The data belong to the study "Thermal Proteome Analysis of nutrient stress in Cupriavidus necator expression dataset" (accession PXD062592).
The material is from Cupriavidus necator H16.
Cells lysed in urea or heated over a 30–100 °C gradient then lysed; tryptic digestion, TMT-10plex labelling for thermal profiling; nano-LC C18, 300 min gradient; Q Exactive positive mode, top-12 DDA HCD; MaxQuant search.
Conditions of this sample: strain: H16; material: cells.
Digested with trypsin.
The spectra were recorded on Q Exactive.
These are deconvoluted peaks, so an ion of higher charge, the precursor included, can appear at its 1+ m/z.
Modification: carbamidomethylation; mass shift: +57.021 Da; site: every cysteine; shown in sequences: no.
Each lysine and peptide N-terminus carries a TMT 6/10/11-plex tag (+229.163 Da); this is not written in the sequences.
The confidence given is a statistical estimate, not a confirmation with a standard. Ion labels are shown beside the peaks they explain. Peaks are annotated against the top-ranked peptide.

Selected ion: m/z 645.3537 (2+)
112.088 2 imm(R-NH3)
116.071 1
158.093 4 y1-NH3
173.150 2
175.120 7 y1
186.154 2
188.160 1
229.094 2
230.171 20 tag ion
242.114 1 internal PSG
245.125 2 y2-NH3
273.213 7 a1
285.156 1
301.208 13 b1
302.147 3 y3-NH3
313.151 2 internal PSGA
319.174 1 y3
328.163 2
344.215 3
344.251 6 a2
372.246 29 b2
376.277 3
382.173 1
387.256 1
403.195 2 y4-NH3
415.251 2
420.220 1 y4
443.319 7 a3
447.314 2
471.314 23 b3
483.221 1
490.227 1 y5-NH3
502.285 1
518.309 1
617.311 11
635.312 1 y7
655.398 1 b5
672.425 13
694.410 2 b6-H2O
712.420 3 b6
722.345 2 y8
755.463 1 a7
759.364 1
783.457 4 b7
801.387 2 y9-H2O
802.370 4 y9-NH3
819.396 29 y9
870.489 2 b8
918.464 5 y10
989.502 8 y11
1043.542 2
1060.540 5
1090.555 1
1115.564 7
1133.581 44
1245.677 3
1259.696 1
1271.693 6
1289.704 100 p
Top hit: AAVPSGASTGSR - 0.99
Mods: only the fixed ones
Calculated mass: 1288.6938 Da
Intensity explained: 71%
Backbone bonds with an ion: 10 of 11
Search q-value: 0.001
Observed mass: 1288.693 Da
Residues the ladder does not order: G10-S11